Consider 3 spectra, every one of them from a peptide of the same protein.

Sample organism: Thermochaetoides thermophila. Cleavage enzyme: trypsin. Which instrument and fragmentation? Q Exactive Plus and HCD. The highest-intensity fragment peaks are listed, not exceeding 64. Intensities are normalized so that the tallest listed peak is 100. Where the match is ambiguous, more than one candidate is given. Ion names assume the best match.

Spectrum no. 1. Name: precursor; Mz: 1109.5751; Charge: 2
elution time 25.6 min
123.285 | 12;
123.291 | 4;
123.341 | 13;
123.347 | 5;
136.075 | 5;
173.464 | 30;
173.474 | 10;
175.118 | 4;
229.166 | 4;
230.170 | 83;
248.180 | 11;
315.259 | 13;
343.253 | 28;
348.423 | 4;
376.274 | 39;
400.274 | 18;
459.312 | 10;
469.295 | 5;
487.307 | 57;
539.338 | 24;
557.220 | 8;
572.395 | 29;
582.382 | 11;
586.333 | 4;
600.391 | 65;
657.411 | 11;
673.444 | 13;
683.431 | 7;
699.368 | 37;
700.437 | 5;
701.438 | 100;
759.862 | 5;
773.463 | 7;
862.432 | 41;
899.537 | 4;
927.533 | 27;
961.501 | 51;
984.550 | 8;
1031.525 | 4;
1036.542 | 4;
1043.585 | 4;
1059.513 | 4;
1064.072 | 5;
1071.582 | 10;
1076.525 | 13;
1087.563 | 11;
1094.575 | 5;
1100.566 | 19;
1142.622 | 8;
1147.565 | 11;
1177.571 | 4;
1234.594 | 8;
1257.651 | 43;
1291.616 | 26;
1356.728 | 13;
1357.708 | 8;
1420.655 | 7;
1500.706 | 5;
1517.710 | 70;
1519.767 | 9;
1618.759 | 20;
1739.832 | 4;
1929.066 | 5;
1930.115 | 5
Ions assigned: 376.274: y1, 539.338: y2, 699.368: y3, 862.432: y4, 961.501: y5, 1076.525: y6, 1147.565: y7, 1234.594: y8, 1291.616: y9, 1420.655: y10, 1517.710: y11, 1618.759: y12, 343.253: b1, 400.274: b2, 487.307: b3, 600.391: b4, 701.438: b5, 927.533: b7, 984.550: b8, 1071.582: b9, 1142.622: b10, 1257.651: b11, 1356.728: b12, 1519.767: b13, 469.295: b3-H2O, 582.382: b4-H2O, 683.431: b5-H2O, 315.259: a1, 459.312: a3, 572.395: a4, 673.444: a5, 899.537: a7, 1043.585: a9, 1100.566: precursor-H2O^2, 557.220: internal PEGSAD, 136.075: imm Y, 230.170: whole tag
Best hit: [TMT6plex]-LGSITPEGSADVYC[Carbamidomethyl]YK[TMT6plex] - almost certain, 99%

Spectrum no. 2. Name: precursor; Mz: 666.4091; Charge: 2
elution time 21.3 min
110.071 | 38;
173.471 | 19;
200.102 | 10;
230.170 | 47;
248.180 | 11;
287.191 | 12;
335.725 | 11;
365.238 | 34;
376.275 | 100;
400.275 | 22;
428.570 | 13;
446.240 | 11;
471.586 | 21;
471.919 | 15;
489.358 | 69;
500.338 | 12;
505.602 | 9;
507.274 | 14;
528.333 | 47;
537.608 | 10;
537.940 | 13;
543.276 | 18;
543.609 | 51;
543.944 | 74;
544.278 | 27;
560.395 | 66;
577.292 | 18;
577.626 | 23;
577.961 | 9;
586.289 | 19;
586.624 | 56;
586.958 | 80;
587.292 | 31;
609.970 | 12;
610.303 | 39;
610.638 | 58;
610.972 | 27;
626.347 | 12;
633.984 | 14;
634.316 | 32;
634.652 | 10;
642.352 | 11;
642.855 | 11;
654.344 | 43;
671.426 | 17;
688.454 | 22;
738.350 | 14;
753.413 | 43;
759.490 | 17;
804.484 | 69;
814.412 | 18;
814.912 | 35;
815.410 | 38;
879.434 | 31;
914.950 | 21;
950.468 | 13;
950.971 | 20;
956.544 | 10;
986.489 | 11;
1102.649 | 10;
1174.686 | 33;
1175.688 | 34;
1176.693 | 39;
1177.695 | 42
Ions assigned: 376.275: y1, 489.358: y2, 804.484: y5, 287.191: b1, 400.275: b2, 528.333: b3, 956.544: b7, 500.338: a3, 230.170: whole tag
Best hit: [TMT6plex]-GLQPSMLK[TMT6plex] - almost certain, 98%

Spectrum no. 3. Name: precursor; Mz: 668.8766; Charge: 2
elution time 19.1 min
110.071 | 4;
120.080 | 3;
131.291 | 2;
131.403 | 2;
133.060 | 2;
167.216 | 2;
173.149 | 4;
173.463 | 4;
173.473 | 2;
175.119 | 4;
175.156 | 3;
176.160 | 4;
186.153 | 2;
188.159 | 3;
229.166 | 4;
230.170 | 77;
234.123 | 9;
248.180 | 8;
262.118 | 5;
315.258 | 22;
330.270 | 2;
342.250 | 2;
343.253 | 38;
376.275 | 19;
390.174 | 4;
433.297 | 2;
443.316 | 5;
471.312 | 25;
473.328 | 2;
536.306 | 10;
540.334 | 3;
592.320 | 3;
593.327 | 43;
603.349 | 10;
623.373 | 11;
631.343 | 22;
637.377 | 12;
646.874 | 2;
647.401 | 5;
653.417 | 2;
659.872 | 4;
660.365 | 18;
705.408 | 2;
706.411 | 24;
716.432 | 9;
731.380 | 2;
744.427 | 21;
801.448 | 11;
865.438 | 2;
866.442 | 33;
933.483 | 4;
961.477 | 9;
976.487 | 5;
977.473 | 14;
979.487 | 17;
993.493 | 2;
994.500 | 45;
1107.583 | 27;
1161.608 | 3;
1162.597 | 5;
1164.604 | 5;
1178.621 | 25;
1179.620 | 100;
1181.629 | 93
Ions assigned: 376.275: y1, 536.306: y2, 593.327: y3, 706.411: y4, 866.442: y5, 994.500: y6, 343.253: b1, 471.312: b2, 631.343: b3, 744.427: b4, 801.448: b5, 961.477: b6, 977.473: y6-NH3, 315.258: a1, 443.316: a2, 603.349: a3, 716.432: a4, 933.483: a6, 659.872: precursor-H2O^2, 660.365: precursor-NH3^2, 230.170: whole tag
Best hit: [TMT6plex]-LQC[Carbamidomethyl]LGC[Carbamidomethyl]K[TMT6plex] - almost certain, 99%

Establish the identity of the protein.
Ubiquitin carboxyl-terminal hydrolase (CTHT_0047410, G0S9W4, Chaetomium thermophilum).

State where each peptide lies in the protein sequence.
LGSITPEGSADVYCYK (222-237), GLQPSMLK (382-389), LQCLGCK (442-448).

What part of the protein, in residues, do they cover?
Covered residues: 31/774 (4%).